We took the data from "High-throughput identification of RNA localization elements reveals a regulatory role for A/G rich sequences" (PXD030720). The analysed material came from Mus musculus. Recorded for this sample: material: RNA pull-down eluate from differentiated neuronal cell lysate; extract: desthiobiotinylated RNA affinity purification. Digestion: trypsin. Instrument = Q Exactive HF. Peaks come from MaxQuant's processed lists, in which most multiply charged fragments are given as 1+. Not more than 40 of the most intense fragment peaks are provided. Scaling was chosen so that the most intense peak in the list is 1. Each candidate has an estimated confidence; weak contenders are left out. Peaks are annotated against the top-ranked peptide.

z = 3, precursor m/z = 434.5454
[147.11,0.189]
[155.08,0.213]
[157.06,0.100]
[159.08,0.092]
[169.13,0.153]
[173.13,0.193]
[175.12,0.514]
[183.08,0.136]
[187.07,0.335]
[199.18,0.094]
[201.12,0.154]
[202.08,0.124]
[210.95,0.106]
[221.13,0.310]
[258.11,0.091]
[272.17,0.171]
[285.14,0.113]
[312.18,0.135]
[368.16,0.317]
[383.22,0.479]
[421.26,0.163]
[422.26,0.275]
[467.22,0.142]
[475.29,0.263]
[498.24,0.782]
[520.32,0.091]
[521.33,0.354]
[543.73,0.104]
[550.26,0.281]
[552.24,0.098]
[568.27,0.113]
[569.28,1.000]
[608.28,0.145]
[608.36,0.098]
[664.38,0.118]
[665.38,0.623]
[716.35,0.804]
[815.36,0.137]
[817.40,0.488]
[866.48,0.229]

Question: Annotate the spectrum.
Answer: 175.12 y1 +R; 312.18 y2 +H; 383.22 y3 +A; 498.24 y4 +D; 569.28 y5 +A; 285.14 y5^2+; 716.35 y6 +F; 817.40 y7 +T; 183.08 b2-NH3; 368.16 b4-H2O; 467.22 b5-H2O; 568.27 b6-H2O; 159.08 int(GE-CO); 173.13 int(VT-CO); 187.07 int(GE); 201.12 int(VT); 258.11 int(AGE)

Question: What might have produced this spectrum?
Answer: QAGEVTFADAHR
Match probability: 0.99

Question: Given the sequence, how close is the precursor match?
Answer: The calculated m/z comes out at 434.5459, for an error of -1.3 ppm.

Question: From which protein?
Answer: Serine/arginine-rich splicing factor 5 (Srsf5, O35326), residues 130 to 141.